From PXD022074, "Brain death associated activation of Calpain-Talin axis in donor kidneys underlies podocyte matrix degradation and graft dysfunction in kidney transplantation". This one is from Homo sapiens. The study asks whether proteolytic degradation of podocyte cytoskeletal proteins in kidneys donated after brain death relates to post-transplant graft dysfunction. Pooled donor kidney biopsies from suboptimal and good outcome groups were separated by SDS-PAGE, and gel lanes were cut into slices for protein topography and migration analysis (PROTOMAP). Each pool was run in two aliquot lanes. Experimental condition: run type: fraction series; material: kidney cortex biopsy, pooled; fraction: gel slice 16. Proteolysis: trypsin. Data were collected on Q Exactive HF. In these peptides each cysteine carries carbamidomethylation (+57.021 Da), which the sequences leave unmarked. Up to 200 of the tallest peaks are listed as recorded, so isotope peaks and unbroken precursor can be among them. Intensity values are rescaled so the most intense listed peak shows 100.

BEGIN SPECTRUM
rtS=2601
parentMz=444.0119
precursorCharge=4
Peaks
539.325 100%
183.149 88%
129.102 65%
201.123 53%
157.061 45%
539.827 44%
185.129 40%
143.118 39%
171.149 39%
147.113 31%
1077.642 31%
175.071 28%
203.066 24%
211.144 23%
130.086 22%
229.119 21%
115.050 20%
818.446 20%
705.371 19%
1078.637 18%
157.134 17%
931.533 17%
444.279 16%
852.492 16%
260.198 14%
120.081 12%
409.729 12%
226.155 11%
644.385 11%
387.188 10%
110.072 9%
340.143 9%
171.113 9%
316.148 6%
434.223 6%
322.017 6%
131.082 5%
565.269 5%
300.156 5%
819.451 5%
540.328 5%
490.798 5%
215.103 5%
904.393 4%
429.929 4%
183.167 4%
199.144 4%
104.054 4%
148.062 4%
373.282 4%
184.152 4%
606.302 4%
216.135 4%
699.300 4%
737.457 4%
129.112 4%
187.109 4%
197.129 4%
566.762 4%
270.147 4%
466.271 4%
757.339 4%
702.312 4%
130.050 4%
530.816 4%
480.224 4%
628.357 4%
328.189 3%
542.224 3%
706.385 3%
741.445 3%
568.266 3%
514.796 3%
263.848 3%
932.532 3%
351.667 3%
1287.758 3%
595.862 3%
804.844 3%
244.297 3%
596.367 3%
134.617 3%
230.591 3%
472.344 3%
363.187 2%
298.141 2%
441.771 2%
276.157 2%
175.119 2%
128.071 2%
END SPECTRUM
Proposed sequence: SDIAVPIPKDHQVLIK
Posterior probability: 0.99
Modifications: none
Elemental formula: C81H137N21O23
Theoretical neutral mass: 1772.0196 Da
Mass error: -0.6 ppm
Intensity explained: 43%
Bond coverage: 13 of 15
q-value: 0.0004
Protein: Quinone oxidoreductase (CRYZ, Q08257)
Precursor neutral mass: 1772.018 Da
Order not shown by the fragments: S1-D2, H11-Q12
Peak identities:
ion	m/z
y1	147.113
y2	260.198
y3	373.282
y4	472.344
y6	737.457
y7	852.492
y8++	490.798
y9	1077.642
y9++	539.325
y10++	595.862
y11	1287.758
y11++	644.385
y11+++	429.929
b2	203.066
b3	316.148
b4	387.188
y1-H2O	129.102
y1-NH3	130.086
y9-NH3++	530.816
b3-H2O	298.141
a2	175.071
int DIA	300.156
int PKDHQ	606.302
int PKDHQV	705.371
immonium H	110.072
y9++ M+1	539.827
y9++ M+2	540.328
y10++ M+1	596.367
y9 M+1	1078.637